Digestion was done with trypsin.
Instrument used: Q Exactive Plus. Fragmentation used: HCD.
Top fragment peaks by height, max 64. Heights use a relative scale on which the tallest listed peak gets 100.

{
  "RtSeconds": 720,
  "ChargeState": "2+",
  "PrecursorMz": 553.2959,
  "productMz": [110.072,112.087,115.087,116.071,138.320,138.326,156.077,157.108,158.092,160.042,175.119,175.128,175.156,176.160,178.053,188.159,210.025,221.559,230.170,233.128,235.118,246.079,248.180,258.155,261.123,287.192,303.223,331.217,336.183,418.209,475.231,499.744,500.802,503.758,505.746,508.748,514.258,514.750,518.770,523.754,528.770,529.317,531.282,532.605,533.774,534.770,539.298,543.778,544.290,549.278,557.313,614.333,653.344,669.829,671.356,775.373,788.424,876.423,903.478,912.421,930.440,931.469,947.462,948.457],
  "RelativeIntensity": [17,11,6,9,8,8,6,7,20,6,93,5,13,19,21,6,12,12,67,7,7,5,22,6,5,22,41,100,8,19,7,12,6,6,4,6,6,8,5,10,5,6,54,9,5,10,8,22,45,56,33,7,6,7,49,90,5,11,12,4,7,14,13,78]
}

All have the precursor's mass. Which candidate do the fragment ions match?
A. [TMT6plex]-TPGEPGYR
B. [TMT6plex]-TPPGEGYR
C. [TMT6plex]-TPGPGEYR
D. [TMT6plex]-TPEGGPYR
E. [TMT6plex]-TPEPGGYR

The answer is D, [TMT6plex]-TPEGGPYR. b and y ions that find a matching peak: 5 for A, 4 for B, 4 for C, 8 for D and 6 for E.

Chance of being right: 98%
Labelled peaks:
112.087  immonium R-NH3
157.108  y1-H2O
158.092  y1-NH3
175.119  y1
230.170  intact tag
233.128  int(PY-CO)
261.123  int(PY)
303.223  a1
331.217  b1
418.209  y3-NH3
475.231  y4-NH3
529.317  a3
539.298  b3-H2O
544.290  precursor-H2O^2
549.278  y5
557.313  b3
614.333  b4
653.344  b5-H2O
671.356  b5
775.373  y7
903.478  a7
931.469  b7